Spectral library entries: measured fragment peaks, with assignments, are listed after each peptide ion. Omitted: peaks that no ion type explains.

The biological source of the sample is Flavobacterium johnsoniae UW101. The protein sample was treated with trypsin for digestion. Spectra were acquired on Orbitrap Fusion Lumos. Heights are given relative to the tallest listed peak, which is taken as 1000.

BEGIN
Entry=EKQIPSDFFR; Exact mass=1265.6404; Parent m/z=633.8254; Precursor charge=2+
m/z;abundance;Ion
120.080;18;imm(F)
175.118;43;y1
185.092;23;internal-PS
214.154;47;internal-QI-CO
240.133;280;b2-H2O
242.148;25;internal-QI
258.144;76;b2
300.119;20;internal-PSD
305.159;17;y2-NH3
368.191;112;b3-H2O
370.244;26;internal-KQI
384.686;17;y6^2
386.202;190;b3
469.254;106;y3
471.291;19;a4
481.276;72;b4-H2O
499.286;60;b4
569.307;14;y9^2
671.309;28;y5
750.355;22;y6-H2O
751.340;39;y6-NH3
768.364;1000;y6
881.448;211;y7
991.496;37;y8-H2O
992.482;78;y8-NH3
1009.505;210;y8
END
Match confidence: firm, 99%

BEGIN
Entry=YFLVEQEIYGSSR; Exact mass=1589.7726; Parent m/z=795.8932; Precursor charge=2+
m/z;abundance;Ion
136.075;201;imm(Y)
175.119;37;y1
185.165;80;internal-LV-CO
213.160;45;internal-LV
229.118;18;internal-VE
233.165;32;internal-FL-CO
240.098;28;internal-EQ-H2O
258.108;32;internal-EQ
261.160;53;internal-FL
262.151;28;y2
283.144;618;a2
311.139;699;b2
342.203;17;internal-LVE
349.183;27;y3
357.177;12;internal-VEQ
360.229;17;internal-FLV
369.141;31;internal-EQE-H2O
371.193;13;internal-QEI
387.152;19;internal-EQE
389.178;14;y4-NH3
406.205;145;y4
424.224;204;b3
486.220;16;internal-VEQE
495.297;19;a4
523.292;18;b4
552.242;32;y5-NH3
569.268;231;y5
665.326;11;y6-NH3
682.352;212;y6
793.384;19;y7-H2O
811.395;255;y7
909.437;13;b7
921.443;44;y8-H2O
922.429;97;y8-NH3
939.453;430;y8
1050.485;145;y9-H2O
1068.496;1000;y9
1149.553;21;y10-H2O
1150.543;33;y10-NH3
1167.563;674;y10
1262.637;19;y11-H2O
1263.630;26;y11-NH3
1280.648;450;y11
1427.716;28;y12
END
Match confidence: firm, 99%

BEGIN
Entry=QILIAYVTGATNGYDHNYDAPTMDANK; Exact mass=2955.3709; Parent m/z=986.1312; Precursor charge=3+
m/z;abundance;Ion
199.180;174;internal-IL-CO
207.113;130;internal-AY-CO
214.155;1000;a2
216.098;117;internal-TN
224.140;349;b2-H2O
227.176;303;internal-IL
235.108;229;internal-AY
242.150;720;b2
244.129;130;y2-NH3
261.156;253;y2
298.213;151;internal-LIA
332.194;365;y3
337.224;417;b3-H2O
338.208;348;b3-NH3
348.193;113;internal-IAY
355.234;715;b3
445.176;270;internal-PTMD
447.221;224;y4
450.307;146;b4-H2O
451.293;253;b4-NH3
516.212;103;internal-PTMDA
521.345;132;b5-H2O
522.329;223;b5-NH3
578.262;155;y5
776.362;622;y7
847.399;530;y8
962.428;202;y9
1078.453;186;y20^2
1125.490;169;y10
1239.528;260;y11
1376.589;247;y12
1491.609;134;y13
1711.715;105;y15
END
Match confidence: firm, 99%

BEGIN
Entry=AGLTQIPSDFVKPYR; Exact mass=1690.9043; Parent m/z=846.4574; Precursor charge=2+
m/z;abundance;Ion
230.113;83;internal-TQ
242.150;69;b3
325.187;66;b4-H2O
343.197;99;b4
435.235;117;y3
447.188;45;internal-PSDF
453.245;83;b5-H2O
471.256;87;b5
554.792;47;y9^2
563.331;51;y4
809.466;149;y6
1108.576;1000;y9
1221.661;151;y10
1349.719;54;y11
END
Match confidence: firm, 99%

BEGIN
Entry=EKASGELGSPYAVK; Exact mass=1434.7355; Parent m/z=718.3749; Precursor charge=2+
m/z;abundance;Ion
129.102;1000;y1-H2O
130.086;165;y1-NH3
147.113;394;y1
240.134;785;b2-H2O
246.181;170;y2
258.145;202;b2
311.172;95;b3-H2O
317.219;132;y3
329.182;246;b3
332.161;140;internal-PYA
577.335;349;y5
664.367;125;y6
697.349;103;b7-H2O
721.388;351;y7
834.472;322;y8
859.409;137;b9
1020.535;348;y10
1107.567;584;y11
1178.604;877;y12
END
Match confidence: firm, 99%